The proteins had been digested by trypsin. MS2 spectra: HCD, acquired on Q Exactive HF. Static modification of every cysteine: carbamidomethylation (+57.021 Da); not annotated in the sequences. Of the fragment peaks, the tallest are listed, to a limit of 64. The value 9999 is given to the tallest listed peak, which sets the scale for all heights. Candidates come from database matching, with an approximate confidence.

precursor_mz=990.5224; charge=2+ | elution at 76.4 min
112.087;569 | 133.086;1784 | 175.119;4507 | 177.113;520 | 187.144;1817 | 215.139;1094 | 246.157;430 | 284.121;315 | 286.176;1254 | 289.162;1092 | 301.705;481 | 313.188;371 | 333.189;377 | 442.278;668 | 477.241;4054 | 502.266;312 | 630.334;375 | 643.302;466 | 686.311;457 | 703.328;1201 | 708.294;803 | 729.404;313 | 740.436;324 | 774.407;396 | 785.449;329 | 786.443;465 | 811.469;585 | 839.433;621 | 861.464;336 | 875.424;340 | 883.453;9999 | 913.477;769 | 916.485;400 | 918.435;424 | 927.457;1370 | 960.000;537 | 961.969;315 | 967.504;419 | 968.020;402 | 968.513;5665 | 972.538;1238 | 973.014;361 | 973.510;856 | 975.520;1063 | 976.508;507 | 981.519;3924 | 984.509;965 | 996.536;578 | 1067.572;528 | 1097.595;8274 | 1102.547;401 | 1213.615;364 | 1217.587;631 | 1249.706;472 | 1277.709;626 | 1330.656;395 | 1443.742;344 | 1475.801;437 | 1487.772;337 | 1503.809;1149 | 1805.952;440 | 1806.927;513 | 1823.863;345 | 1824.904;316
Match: TIAFSLLDLAPIPEGSSAR with a sodium ion in place of a proton (+21.982 Da); the site is not settled (strong)
Observed mass: 1979.030 Da
Explained peaks:
175.119: y1
246.157: y2
333.189: y3
477.241: y5
913.477: y9
984.509: y10
1097.595: y11
774.407: y15++
215.139: b2
286.176: b3
883.453: b8
996.536: b9
1067.572: b10
1277.709: b12
1503.809: b14
686.311: y7-NH3
1217.587: y12-NH3
1330.656: y13-NH3
1443.742: y14-NH3
839.433: y16-NH3++
502.266: b5-H2O
187.144: a2
981.519: prec-H2O++
112.087: imm R-NH3